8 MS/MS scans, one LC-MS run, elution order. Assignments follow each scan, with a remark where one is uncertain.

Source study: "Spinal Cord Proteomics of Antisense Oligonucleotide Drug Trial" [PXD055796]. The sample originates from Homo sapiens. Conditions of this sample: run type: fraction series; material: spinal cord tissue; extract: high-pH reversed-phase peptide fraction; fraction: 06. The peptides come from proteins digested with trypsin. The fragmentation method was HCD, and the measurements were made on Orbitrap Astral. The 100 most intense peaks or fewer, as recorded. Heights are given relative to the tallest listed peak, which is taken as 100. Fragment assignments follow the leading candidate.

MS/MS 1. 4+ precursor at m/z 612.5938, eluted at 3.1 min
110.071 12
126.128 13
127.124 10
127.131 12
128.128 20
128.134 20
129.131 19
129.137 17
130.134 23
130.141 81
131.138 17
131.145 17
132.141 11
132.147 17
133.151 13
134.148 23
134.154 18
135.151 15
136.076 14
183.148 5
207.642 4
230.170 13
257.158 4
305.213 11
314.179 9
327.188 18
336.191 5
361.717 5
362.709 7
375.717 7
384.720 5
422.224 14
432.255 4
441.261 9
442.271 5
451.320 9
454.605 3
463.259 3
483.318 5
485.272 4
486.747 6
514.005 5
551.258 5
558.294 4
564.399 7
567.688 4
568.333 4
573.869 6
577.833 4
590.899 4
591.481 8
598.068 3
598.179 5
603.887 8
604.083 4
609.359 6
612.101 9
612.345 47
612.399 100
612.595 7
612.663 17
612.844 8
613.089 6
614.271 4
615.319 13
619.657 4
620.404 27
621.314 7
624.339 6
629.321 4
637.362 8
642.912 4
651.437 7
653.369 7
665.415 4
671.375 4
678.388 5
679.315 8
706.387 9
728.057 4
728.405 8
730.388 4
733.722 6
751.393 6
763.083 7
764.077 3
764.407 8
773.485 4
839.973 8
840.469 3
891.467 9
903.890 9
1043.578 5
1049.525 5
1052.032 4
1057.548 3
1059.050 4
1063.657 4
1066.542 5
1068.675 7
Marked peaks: 130.141 [reporter ion], 134.148 [reporter ion], 130.134 [reporter ion], 128.128 [reporter ion], 128.134 [reporter ion], 129.131 [reporter ion], 134.154 [reporter ion], 131.145 [reporter ion], 129.137 [reporter ion], 131.138 [reporter ion], 132.147 [reporter ion], 135.151 [reporter ion], 136.076 [immonium Y], 422.224 [b(5)(2+)], 126.128 [reporter ion], 133.151 [reporter ion], 110.071 [immonium H], 127.131 [reporter ion], 132.141 [reporter ion], 305.213 [tag ion], 127.124 [reporter ion], 451.320 [y(1)], 706.387 [b(4)], 612.844 [prec(4+) M+1], 651.437 [y(3)], 564.399 [y(2)], 612.595 [prec(4+)], 486.747 [b(6)(2+)], 1043.578 [y(6)], 678.388 [a(4)], 671.375 [y(12)(3+)]
First choice: [TMTpro]-MGVNHEK[TMTpro]YDNSLK[TMTpro]
ID confidence: 90%
Matched intensity: 45% | Bonds covered: 8 of 12

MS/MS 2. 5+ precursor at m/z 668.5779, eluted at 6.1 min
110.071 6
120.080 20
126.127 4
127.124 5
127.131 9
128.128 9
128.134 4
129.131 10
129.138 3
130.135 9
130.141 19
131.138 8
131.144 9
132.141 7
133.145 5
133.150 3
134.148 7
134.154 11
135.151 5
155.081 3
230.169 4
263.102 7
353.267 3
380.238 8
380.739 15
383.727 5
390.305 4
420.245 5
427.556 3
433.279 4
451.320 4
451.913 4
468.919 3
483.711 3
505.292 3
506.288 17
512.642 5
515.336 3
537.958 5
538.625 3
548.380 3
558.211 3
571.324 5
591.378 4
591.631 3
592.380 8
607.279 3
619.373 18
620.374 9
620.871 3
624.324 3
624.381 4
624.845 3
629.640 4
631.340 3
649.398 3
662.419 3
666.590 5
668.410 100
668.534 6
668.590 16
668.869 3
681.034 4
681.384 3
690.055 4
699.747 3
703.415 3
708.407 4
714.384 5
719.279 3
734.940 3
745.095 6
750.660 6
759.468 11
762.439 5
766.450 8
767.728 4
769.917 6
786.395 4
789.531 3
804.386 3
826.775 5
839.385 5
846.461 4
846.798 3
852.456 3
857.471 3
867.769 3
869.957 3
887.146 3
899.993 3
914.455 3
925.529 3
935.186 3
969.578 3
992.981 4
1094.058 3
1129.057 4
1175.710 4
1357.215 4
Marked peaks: none
First choice: no confident match

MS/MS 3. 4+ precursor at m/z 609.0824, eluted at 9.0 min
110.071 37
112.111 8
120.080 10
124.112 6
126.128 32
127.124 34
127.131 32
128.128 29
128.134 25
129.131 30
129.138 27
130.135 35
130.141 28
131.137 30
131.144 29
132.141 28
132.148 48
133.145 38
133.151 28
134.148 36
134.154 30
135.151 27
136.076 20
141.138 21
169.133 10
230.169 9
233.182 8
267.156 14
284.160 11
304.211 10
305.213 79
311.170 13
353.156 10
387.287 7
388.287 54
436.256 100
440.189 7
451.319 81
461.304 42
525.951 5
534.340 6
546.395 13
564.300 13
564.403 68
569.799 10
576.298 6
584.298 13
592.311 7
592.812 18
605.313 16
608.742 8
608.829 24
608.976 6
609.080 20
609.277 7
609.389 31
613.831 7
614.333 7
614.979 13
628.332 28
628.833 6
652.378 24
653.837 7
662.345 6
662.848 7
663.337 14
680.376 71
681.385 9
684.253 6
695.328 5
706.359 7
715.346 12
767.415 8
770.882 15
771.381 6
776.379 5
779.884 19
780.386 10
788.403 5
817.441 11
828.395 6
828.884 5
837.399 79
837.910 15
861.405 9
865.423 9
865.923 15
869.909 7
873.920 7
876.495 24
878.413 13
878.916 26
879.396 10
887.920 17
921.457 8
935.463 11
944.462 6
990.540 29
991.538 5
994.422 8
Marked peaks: none
First choice: unassigned

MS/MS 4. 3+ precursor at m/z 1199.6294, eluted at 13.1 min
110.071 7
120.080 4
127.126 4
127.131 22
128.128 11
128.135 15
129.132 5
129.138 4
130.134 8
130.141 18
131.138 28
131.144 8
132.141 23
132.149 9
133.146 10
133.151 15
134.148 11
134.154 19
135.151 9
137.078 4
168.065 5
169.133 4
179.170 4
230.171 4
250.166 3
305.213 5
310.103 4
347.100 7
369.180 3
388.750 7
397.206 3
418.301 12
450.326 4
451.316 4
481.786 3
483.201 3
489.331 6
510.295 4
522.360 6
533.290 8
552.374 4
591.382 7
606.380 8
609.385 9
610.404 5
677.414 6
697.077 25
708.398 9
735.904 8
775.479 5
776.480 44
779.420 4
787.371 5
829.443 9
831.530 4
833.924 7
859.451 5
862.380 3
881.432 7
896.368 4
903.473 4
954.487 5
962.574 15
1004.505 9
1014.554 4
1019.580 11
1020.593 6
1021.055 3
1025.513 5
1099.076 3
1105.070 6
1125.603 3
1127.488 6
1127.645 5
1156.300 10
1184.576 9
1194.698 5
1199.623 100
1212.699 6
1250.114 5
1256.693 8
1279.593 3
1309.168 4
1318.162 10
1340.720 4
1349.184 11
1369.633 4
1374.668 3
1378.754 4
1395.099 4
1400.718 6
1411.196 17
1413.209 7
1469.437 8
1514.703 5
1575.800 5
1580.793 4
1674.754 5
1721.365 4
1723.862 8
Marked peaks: 776.480 [b(5)], 131.138 [reporter ion], 132.141 [reporter ion], 127.131 [reporter ion], 134.154 [reporter ion], 130.141 [reporter ion], 962.574 [b(6)], 133.151 [reporter ion], 128.135 [reporter ion], 418.301 [b(1)], 134.148 [reporter ion], 1019.580 [b(7)], 128.128 [reporter ion], 133.146 [reporter ion], 609.385 [y(3)], 135.151 [reporter ion], 132.149 [reporter ion], 131.144 [reporter ion], 130.134 [reporter ion], 1256.693 [y(8)], 1723.862 [y(13)], 606.380 [b(3)], 833.924 [y(12)(2+)], 591.382 [y(3)-18], 110.071 [immonium H], 347.100 [int GEC[Carbamidomethyl]], 1400.718 [y(10)], 522.360 [y(2)], 677.414 [b(4)], 129.132 [reporter ion], 954.487 [y(15)(2+)], 1575.800 [b(12)], 305.213 [tag ion], 1127.645 [y(7)], 129.138 [reporter ion], 127.126 [reporter ion], 1309.168 [y(22)-17(2+)], 451.316 [y(1)], 1014.554 [y(6)], 1580.793 [y(27)-18(2+)], 397.206 [int PLGE]
First choice: [TMTpro]-ITSAVWGPLGEC[Carbamidomethyl]IIAGHESGELNQYSAK[TMTpro] via the M+1 peak
ID confidence: 99%
Matched intensity: 49% | Bonds covered: 17 of 27

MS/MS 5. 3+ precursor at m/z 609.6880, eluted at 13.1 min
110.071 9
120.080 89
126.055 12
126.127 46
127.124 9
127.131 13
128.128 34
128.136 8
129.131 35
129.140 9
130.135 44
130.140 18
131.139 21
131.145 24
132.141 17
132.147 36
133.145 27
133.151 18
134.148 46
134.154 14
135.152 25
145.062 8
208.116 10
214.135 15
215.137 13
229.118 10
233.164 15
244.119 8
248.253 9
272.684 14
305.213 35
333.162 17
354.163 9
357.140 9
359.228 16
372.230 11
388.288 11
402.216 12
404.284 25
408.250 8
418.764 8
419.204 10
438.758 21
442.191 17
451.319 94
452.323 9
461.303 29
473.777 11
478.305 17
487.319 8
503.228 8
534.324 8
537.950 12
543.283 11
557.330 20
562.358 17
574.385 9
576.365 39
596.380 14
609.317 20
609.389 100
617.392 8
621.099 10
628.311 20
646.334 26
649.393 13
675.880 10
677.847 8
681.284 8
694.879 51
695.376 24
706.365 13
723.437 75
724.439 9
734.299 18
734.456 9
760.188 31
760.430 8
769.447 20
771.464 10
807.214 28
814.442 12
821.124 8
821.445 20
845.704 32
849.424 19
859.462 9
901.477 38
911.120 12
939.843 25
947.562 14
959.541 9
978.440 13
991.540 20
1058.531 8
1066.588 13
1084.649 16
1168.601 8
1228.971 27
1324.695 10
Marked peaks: 451.319 [y(1)], 120.080 [immonium F], 723.437 [b(4)], 134.148 [reporter ion], 126.127 [reporter ion], 130.135 [reporter ion], 576.365 [b(3)], 132.147 [reporter ion], 305.213 [tag ion], 129.131 [reporter ion], 128.128 [reporter ion], 133.145 [reporter ion], 135.152 [reporter ion], 404.284 [b(1)], 131.145 [reporter ion], 438.758 [y(5)(2+)], 131.139 [reporter ion], 991.540 [y(6)], 130.140 [reporter ion], 133.151 [reporter ion], 562.358 [y(2)-17], 132.141 [reporter ion], 134.154 [reporter ion], 649.393 [y(3)-17], 127.131 [reporter ion], 724.439 [b(4) M+1], 452.323 [y(1) M+1], 129.140 [reporter ion], 127.124 [reporter ion], 128.136 [reporter ion], 487.319 [b(2)-18]
First choice: [TMTpro]-VTAFLDD[Dehydrated]LSQK[TMTpro]
ID confidence: 40%
Could also be: [TMTpro]-VTAFLD[Dehydrated]DLSQK[TMTpro], 35%; [TMTpro]-VTAFLDDLS[Dehydrated]QK[TMTpro], 10%
The doubt is over which residue is modified.

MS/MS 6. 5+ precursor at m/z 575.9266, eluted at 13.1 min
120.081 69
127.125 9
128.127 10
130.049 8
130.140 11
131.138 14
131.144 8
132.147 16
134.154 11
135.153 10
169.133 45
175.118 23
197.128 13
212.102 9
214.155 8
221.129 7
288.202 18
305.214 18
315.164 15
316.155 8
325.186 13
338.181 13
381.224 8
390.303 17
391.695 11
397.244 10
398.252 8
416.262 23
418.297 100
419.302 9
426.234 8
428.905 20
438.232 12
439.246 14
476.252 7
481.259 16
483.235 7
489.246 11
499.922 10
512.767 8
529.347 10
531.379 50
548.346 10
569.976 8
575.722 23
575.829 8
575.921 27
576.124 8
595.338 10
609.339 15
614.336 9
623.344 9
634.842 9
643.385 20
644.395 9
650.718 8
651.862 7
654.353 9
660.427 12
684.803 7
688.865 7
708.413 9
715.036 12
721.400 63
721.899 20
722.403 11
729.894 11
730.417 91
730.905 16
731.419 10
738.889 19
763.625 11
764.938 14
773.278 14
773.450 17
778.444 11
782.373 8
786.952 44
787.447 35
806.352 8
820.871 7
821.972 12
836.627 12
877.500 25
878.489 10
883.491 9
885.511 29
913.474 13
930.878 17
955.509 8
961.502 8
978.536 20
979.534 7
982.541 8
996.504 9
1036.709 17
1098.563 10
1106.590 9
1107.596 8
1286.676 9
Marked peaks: 418.297 [b(1)], 730.417 [y(6)], 120.081 [immonium F], 721.400 [b(10)-18(2+)], 531.379 [b(2)], 169.133 [int PV-28], 786.952 [b(11)(2+)], 787.447 [b(11)(2+) M+1], 575.921 [prec(5+) M+1], 877.500 [y(7)], 175.118 [y(1)], 575.722 [prec(5+)], 416.262 [y(3)], 978.536 [y(8)], 721.899 [b(10)-18(2+) M+1], 643.385 [y(5)], 305.214 [tag ion], 288.202 [y(2)], 390.303 [a(1)], 132.147 [reporter ion], 481.259 [y(8)-17(2+)], 315.164 [int SNL], 131.138 [reporter ion], 439.246 [y(7)(2+)], 325.186 [int PVQ], 197.128 [int PV], 660.427 [b(3)], 130.140 [reporter ion], 778.444 [b(11)-17(2+)], 722.403 [b(10)-18(2+) M+2], 134.154 [reporter ion], 128.127 [reporter ion], 529.347 [y(4)], 731.419 [y(6) M+1], 135.153 [reporter ion], 1106.590 [y(9)], 419.302 [b(1) M+1], 614.336 [b(8)-18(2+)], 127.125 [reporter ion], 623.344 [b(8)(2+)], 708.413 [y(12)(2+)], 398.252 [y(3)-18], 426.234 [int PVQT], 1107.596 [y(9) M+1], 576.124 [prec(5+) M+2], 961.502 [y(8)-17], 131.144 [reporter ion], 476.252 [int VQTF], 979.534 [y(8) M+1], 651.862 [y(11)(2+)]
First choice: [TMTpro]-LLEGEENRITIPVQTFSNLQIR via the M+1 peak
ID confidence: 99%
Matched intensity: 65% | Bonds covered: 15 of 21

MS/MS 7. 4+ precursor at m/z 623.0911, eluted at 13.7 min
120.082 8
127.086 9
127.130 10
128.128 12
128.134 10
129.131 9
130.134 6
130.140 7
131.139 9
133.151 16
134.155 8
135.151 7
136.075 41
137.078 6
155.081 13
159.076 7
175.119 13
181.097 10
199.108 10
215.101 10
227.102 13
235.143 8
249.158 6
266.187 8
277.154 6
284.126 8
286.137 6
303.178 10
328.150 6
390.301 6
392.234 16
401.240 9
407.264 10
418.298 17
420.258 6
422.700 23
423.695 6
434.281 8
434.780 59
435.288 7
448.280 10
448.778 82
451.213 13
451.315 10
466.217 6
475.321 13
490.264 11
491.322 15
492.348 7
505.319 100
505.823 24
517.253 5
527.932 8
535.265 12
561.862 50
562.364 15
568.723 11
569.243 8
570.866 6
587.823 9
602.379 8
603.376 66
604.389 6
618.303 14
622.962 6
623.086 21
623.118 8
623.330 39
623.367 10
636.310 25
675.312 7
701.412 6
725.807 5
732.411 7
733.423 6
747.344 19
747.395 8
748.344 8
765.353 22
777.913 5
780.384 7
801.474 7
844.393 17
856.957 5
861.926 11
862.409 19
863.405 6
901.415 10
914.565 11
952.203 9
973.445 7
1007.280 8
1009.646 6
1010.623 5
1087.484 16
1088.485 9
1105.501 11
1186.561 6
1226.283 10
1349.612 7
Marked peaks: none
First choice: none found

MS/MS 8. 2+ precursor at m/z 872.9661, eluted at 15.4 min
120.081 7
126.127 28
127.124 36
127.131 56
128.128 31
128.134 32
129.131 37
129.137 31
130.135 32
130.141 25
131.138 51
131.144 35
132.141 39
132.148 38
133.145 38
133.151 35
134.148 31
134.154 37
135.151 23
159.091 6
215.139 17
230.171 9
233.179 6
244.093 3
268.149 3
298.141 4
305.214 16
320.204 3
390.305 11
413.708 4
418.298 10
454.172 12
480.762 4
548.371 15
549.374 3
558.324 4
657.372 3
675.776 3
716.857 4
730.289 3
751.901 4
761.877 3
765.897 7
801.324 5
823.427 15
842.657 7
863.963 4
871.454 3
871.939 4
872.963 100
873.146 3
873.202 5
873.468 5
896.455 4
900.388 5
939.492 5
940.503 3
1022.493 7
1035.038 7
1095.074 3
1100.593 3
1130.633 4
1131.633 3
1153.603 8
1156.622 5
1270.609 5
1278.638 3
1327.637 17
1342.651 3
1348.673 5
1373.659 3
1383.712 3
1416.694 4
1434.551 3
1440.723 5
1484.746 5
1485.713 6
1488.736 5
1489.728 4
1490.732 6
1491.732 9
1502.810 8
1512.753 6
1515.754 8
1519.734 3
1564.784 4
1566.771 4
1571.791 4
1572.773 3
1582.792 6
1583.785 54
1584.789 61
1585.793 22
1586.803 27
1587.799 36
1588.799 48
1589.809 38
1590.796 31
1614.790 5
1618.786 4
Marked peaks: 872.963 [prec(2+)], 127.131 [reporter ion], 131.138 [reporter ion], 132.141 [reporter ion], 133.145 [reporter ion], 132.148 [reporter ion], 134.154 [reporter ion], 129.131 [reporter ion], 127.124 [reporter ion], 133.151 [reporter ion], 131.144 [reporter ion], 128.134 [reporter ion], 130.135 [reporter ion], 129.137 [reporter ion], 134.148 [reporter ion], 128.128 [reporter ion], 126.127 [reporter ion], 130.141 [reporter ion], 135.151 [reporter ion], 1327.637 [y(13)], 215.139 [y(2)], 305.214 [tag ion], 390.305 [a(1)], 418.298 [b(1)], 120.081 [immonium F], 873.468 [prec(2+) M+1], 801.324 [y(7)], 900.388 [y(8)], 1270.609 [y(12)], 863.963 [prec-18(2+)], 730.289 [y(6)]
First choice: [TMTpro]-LGGSLIVAFEGC[Carbamidomethyl]PV plus a sodium ion in place of a proton (+21.982 Da), site not determined
ID confidence: 40%